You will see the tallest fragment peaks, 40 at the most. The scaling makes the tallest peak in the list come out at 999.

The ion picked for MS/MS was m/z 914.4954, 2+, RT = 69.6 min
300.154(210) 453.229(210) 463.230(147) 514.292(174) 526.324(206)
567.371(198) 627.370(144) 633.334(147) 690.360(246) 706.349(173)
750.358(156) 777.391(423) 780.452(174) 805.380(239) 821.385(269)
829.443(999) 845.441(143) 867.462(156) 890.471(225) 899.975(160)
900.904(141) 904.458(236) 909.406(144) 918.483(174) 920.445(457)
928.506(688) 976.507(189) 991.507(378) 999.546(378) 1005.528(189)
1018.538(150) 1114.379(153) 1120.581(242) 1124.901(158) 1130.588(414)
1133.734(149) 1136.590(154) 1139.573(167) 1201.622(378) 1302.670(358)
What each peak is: 928.506 y8+ | 1130.588 y10+ | 1201.622 y11+ | 1302.670 y12+ | 300.154 b3+ | 526.324 b5+ | 627.370 b6+ | 829.443 b8+ | 999.546 b10+
Interpretation: AIDILTAMAVPVELTDR, good, 90%
PTMs: none
Elemental formula: C80H138N20O26S
Theoretical neutral mass: 1826.9812 Da
Matched intensity: 37%
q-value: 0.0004
Observed mass: 1826.976 Da

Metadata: The specimen is from Arabidopsis thaliana. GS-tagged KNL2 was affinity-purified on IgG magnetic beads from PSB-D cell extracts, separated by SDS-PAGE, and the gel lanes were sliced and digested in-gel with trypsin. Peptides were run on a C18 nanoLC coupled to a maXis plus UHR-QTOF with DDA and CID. Conditions of this sample: extract: IgG bead affinity purification, in-gel tryptic digest. The sample was digested using trypsin. Spectra from maXis.